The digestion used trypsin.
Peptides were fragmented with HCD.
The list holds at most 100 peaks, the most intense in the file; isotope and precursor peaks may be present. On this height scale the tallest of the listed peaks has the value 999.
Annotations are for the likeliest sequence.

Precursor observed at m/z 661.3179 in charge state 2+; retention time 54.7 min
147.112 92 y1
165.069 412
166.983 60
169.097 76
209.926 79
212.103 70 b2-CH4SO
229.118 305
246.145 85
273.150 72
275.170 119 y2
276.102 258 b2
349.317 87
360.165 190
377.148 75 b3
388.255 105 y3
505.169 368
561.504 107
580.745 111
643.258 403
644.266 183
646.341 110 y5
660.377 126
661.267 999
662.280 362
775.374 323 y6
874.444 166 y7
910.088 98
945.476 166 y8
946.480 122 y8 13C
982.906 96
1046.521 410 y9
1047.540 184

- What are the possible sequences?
  M[+15.9949]QTAVEEEIQK
Assignment confidence: almost certain, 99%

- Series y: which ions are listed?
  y1, y2, y3, y5, y6, y7, y8 and y9.

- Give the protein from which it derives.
  Phospholipid/glycerol acyltransferase domain-containing protein (B9G79_05700, A0A1Z3N6N2, Bdellovibrio bacteriovorus), residues 240 to 250.

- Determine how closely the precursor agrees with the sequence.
  Against the calculated m/z of 661.3188, the error is -1.4 ppm.